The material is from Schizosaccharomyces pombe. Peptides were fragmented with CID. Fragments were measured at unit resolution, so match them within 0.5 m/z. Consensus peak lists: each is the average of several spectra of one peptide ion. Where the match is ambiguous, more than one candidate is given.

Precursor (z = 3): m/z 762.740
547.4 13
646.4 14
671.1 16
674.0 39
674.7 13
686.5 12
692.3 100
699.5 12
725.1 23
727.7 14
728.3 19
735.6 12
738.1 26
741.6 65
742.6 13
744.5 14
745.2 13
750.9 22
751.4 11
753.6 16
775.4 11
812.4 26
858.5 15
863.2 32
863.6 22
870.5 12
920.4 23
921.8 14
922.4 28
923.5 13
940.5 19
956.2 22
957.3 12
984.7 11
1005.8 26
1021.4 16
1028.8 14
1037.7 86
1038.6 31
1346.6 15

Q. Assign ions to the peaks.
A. 547.4 = y5; 646.4 = y6; 775.4 = y7; 922.4 = y8; 1021.4 = y9; 1346.6 = y12; 674.0 = y12 2+; 738.1 = y13 2+; 863.2 = y15 2+; 956.2 = y17 2+; 1037.7 = y18 2+; 692.3 = y18 3+; 725.1 = y19 3+; 812.4 = b7; 940.5 = b8; 870.5 = b15 2+; 984.7 = b17 2+; 920.4 = y16 2+ or b16 2+

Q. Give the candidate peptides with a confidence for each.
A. IVYADHLKPEVVM(ox)EVVEATK
Conf.: 0.99